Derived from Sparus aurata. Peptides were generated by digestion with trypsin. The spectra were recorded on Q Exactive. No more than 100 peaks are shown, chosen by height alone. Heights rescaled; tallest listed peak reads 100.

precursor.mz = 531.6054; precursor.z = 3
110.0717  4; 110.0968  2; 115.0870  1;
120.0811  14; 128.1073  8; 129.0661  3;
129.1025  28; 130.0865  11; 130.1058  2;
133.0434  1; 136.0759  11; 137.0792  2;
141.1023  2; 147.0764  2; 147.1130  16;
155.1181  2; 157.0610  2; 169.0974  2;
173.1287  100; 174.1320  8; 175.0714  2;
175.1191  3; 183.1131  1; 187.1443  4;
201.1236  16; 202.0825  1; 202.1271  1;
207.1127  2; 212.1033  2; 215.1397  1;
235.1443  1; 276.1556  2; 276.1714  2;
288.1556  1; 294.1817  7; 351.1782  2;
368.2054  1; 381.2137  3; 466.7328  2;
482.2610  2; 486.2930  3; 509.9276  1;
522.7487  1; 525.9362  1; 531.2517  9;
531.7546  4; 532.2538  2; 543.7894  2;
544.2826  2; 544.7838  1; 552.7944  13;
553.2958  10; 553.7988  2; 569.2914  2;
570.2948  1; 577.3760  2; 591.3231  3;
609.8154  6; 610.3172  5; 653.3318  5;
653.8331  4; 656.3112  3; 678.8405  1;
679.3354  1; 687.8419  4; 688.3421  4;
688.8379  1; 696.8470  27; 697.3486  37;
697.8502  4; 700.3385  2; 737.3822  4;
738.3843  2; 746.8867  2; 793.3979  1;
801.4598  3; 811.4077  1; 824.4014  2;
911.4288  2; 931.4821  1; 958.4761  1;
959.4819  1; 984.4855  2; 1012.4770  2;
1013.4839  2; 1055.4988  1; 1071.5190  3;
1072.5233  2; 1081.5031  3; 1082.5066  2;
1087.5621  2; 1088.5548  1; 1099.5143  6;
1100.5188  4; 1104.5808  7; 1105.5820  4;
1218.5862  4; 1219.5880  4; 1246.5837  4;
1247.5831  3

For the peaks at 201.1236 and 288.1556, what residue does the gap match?
The spacing of 87.0320 matches serine (S), whose residue mass is 87.0320.

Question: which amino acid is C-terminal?
Lysine, symbol K.

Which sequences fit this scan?
TVSSNPNRPASTSFK
Assignment confidence: 99%

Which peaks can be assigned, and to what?
120.0811 [imm. F]; 129.1025 [y1-H2O]; 130.0865 [y1-NH3]; 130.1058 [y1-H2O 13C]; 141.1023 [internal-PA-CO]; 147.0764 [internal-SS-CO]; 147.1130 [y1]; 157.0610 [internal-SS-H2O]; 169.0974 [internal-PA]; 173.1287 [a2]; 174.1320 [a2 13C]; 175.0714 [internal-SS]; 183.1131 [b2-H2O]; 201.1236 [b2]; 202.0825 [internal-SN]; 202.1271 [b2 13C]; 212.1033 [internal-NP]; 276.1714 [y2-H2O]; 288.1556 [b3]; 294.1817 [y2]; 368.2054 [internal-PNR]; 381.2137 [y3]; 482.2610 [y4]; 525.9362 [p-NH3(3+)]; 543.7894 [y10-H2O(2+)]; 544.2826 [y10-NH3(2+)]; 544.7838 [y10-NH3(2+) 13C]; 552.7944 [y10(2+)]; 553.2958 [y10(2+) 13C]; 553.7988 [y10(2+) 13C2]; 569.2914 [y5]; 609.8154 [y11(2+)]; 610.3172 [y11(2+) 13C]; 653.3318 [y12(2+)]; 653.8331 [y12(2+) 13C]; 687.8419 [y13-H2O(2+)]; 688.3421 [y13-H2O(2+) 13C]; 688.8379 [y13-H2O(2+) 13C2]; 696.8470 [y13(2+)]; 697.3486 [y13(2+) 13C]; 697.8502 [y13(2+) 13C2]; 737.3822 [y7]; 738.3843 [y7 13C]; 1087.5621 [y10-NH3]; 1104.5808 [y10]; 1105.5820 [y10 13C]

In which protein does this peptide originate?
Trichohyalin-like (LOC115581325, A0A671U6P6), residues 116 to 130.

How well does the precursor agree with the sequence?
Taking 531.6058 as the calculated m/z, the error equals -0.7 ppm.